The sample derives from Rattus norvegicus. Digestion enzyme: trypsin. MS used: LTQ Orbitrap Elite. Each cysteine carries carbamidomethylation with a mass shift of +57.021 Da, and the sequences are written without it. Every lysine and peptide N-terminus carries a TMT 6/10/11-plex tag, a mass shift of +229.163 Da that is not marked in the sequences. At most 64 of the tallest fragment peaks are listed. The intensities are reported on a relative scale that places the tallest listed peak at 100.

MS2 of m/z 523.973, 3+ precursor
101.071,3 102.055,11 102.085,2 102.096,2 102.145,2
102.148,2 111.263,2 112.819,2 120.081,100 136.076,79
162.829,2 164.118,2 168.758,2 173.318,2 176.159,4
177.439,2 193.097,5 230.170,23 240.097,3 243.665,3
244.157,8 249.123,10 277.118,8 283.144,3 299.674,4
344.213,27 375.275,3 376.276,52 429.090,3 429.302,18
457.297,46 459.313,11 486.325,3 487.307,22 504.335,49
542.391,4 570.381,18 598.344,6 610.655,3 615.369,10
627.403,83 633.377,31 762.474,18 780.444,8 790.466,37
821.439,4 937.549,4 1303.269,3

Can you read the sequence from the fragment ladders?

For precursor m/z 523.973 and charge 3+: neutral mass 1568.897 Da.

With water plus a proton (19.018) as the starting point, the y ladder from the C-terminus reads:
y1 376.276: +357.258 = K(+229.16)
y2 504.335: +128.059 = Q
y3 633.377: +129.042 = E
y4 780.444: +147.067 = F
Last y ion to whole peptide (MH+): 789.46 = an unassigned stretch

Take a proton (1.007) as the start and read the b series from the N-terminus:
b1 344.213: +343.206 = N with the terminal +229.16
b2 457.297: +113.084 = L/I
b3 570.381: +113.084 = L/I
b4 627.403: +57.022 = G
b5 790.466: +163.063 = Y

NIIGYFEQK is the matched peptide, and its calculated mass is 1568.897 Da. The masses do not tell L from I, so that choice is not read from the ladders.

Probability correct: 0.99
Fragment matches:
m/z 101.071: Imm-Q
m/z 102.055: Imm-E
m/z 120.081: Imm-F
m/z 136.076: Imm-Y
m/z 230.170: tag ion
m/z 244.157: y2-NH3 2+
m/z 249.123: int. FE-CO
m/z 277.118: int. FE
m/z 344.213: b1
m/z 376.276: y1
m/z 429.302: a2
m/z 457.297: b2
m/z 486.325: y2-H2O
m/z 487.307: y2-NH3
m/z 504.335: y2
m/z 542.391: a3
m/z 570.381: b3
m/z 615.369: y3-H2O
m/z 627.403: b4
m/z 633.377: y3
m/z 762.474: a5
m/z 780.444: y4
m/z 790.466: b5